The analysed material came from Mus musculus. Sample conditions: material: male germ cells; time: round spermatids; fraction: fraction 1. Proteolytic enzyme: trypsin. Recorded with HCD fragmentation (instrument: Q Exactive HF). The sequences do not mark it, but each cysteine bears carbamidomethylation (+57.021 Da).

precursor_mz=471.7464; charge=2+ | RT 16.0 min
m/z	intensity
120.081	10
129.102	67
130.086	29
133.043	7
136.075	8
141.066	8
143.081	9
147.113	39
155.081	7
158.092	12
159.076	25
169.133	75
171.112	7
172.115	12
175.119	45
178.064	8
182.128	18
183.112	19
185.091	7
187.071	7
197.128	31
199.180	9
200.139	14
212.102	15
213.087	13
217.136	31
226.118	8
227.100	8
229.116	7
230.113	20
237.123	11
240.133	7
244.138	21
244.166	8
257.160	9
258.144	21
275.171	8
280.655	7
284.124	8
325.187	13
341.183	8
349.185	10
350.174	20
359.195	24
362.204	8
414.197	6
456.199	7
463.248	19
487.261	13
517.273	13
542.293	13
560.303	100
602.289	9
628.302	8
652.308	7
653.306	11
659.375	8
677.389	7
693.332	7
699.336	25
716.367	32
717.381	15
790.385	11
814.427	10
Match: DAPVPTNTK
Certainty: very high, 99%
Elemental formula: C40H67N11O15
Explained intensity: 31%
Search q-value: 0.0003
From protein: Protein TASOR 2 (Tasor2, Q5DTT3)
Residues: 425-433
Fragment ions:
120.081	10	unknown
129.102	67	y1-H2O
130.086	29	y1-NH3
133.043	7	unknown
136.075	8	unknown
141.066	8	unknown
143.081	9	unknown
147.113	39	y1
155.081	7	unknown
158.092	12	unknown
159.076	25	a2
169.133	75	unknown
171.112	7	unknown
172.115	12	unknown
175.119	45	unknown
178.064	8	unknown
182.128	18	unknown
183.112	19	unknown
185.091	7	unknown
187.071	7	b2
197.128	31	unknown
199.180	9	unknown
200.139	14	unknown
212.102	15	unknown
213.087	13	unknown
217.136	31	unknown
226.118	8	unknown
227.100	8	unknown
229.116	7	unknown
230.113	20	unknown
237.123	11	unknown
240.133	7	unknown
244.138	21	unknown
244.166	8	unknown
257.160	9	unknown
258.144	21	unknown
275.171	8	unknown
280.655	7	y5++
284.124	8	b3
325.187	13	unknown
341.183	8	unknown
349.185	10	unknown
350.174	20	unknown
359.195	24	unknown
362.204	8	y3
414.197	6	PTNT internal
456.199	7	unknown
463.248	19	y4
487.261	13	unknown
517.273	13	unknown
542.293	13	y5-H2O
560.303	100	y5
602.289	9	unknown
628.302	8	unknown
652.308	7	unknown
653.306	11	unknown
659.375	8	y6
677.389	7	unknown
693.332	7	unknown
699.336	25	unknown
716.367	32	unknown
717.381	15	unknown
790.385	11	unknown
814.427	10	unknown